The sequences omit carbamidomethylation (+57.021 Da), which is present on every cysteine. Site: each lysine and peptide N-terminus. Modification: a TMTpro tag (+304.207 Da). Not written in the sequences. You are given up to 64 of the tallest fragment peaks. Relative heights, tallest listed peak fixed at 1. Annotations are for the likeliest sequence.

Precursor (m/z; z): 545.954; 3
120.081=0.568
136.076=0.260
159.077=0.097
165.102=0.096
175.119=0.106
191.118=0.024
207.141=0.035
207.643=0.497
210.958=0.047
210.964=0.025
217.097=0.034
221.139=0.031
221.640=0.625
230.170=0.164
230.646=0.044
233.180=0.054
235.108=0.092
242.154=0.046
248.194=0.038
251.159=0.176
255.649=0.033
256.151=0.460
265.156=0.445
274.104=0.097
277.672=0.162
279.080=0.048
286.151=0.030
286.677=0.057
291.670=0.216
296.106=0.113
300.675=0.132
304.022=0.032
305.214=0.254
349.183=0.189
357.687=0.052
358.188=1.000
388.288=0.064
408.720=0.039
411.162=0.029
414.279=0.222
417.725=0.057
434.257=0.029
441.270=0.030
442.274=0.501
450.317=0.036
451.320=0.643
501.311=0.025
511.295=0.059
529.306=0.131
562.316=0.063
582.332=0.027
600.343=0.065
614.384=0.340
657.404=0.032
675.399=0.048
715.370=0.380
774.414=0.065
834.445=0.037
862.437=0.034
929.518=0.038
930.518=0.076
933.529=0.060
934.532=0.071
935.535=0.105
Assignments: y1 +K (451.320); y2 +Y (614.384); y3 +C (774.414); b1 +H (442.274); b1++ (221.640); b2 +S (529.306); b2++ (265.156); b3 +A (600.343); b3++ (300.675); b4 +D (715.370); b4++ (358.188); b5 +F (862.437); b2-H2O (511.295); b2-H2O++ (256.151); b3-H2O (582.332); b3-H2O++ (291.670); b4-H2O++ (349.183); a1 (414.279); a2 (501.311); a5 (834.445); internal-SA (159.077); internal-SAD (274.104); immonium F (120.081); immonium Y (136.076); cleaved tag (305.214)
Call: HSADFCYK (prob. 99%)
Theoretical neutral mass: 1634.8372 Da
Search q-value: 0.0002
Measured neutral mass: 1634.840 Da
Order not shown by the fragments: none

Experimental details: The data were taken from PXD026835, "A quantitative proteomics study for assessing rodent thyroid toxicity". Sampled organism(s): Rattus norvegicus. The sample: strain: Wistar (RjHan:WI), male; material: liver; fraction: 1. The protease here was trypsin. Spectra were recorded on Q Exactive HF using HCD fragmentation.